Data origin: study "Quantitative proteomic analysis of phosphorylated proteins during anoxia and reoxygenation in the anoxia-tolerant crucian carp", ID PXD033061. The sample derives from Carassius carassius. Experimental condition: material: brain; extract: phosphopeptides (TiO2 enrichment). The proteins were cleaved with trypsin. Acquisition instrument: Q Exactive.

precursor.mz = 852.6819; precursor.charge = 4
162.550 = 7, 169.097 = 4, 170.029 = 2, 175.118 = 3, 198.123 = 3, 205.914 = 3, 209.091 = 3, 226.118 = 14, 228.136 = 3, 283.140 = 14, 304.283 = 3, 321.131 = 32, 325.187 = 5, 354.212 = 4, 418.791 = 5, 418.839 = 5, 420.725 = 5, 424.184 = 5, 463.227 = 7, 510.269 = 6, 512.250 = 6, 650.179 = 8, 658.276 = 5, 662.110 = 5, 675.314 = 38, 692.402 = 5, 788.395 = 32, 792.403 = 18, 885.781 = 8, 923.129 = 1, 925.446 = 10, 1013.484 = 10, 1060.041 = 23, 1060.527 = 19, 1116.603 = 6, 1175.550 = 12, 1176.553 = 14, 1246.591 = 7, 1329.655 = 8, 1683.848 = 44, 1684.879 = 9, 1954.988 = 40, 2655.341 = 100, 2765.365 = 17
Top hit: DKPANVQPYYLYGSKPLNIAYSHIYSSYR
How sure: 0.90
Modifications: none
Calculated mass: 3406.6986 Da
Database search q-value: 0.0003
Measured neutral mass: 3406.698 Da
Fragment annotation:
m/z 169.10: internal PA
m/z 175.12: y1+
m/z 226.12: b2-H2O+
m/z 228.14: internal VQ
m/z 283.14: internal PAN
m/z 325.19: internal VQP
m/z 463.23: y7++
m/z 510.27: internal PANVQ
m/z 512.25: y4+
m/z 658.28: y5-NH3+
m/z 675.31: y5+
m/z 788.40: y6+
m/z 885.78: y22+++
m/z 925.45: y7+
m/z 1060.04: y18++
m/z 1175.55: y9+
m/z 1176.55: b10+
m/z 1246.59: y10+
m/z 1683.85: y14+
m/z 2655.34: y22+
m/z 2765.37: y23-H2O+